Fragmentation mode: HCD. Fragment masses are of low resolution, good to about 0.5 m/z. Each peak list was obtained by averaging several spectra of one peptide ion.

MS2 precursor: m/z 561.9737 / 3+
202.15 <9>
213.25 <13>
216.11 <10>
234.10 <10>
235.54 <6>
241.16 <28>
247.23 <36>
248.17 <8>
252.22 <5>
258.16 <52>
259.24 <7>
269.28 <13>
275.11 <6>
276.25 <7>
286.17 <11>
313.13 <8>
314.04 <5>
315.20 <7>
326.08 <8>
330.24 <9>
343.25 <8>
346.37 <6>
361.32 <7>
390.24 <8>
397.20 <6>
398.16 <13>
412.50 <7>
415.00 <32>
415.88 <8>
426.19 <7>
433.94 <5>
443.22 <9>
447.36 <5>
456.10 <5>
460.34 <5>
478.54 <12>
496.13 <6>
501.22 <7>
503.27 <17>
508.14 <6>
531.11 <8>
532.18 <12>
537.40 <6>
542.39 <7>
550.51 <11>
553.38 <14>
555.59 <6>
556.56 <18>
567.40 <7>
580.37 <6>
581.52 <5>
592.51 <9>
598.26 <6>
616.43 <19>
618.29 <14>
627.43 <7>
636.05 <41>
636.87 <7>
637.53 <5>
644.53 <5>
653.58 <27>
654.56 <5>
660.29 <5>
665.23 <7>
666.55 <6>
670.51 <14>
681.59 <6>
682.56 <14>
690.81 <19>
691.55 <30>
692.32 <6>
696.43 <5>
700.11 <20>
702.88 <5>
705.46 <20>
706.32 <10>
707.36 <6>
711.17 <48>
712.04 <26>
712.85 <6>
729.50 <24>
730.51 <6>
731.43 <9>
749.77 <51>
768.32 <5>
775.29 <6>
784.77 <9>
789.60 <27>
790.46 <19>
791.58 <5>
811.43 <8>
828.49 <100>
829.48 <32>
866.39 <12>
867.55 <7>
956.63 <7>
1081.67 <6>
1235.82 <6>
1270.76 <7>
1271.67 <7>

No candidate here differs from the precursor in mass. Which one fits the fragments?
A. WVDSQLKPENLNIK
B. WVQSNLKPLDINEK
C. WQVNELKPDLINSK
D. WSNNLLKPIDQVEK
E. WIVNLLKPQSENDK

Answer: B

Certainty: 99%
Peak labels: 828.49 y7+ | 258.16 a2+ | 749.77 y13++ | 636.05 y11++ | 829.48 y7+ M+1 | 415.00 y7++ | 700.11 y12++ | 503.27 y4+ | 618.29 y5+ | 286.17 b2+ | 592.51 y10++ | 731.43 y6+ | 811.43 y7-NH3+ | 390.24 y3+ | 501.22 b4+ | 956.63 y8+ | 276.25 y2+ | 1270.76 y11+ | 1271.67 y11+ M+1 | 598.26 b5-NH3+ | 397.20 b3-NH3+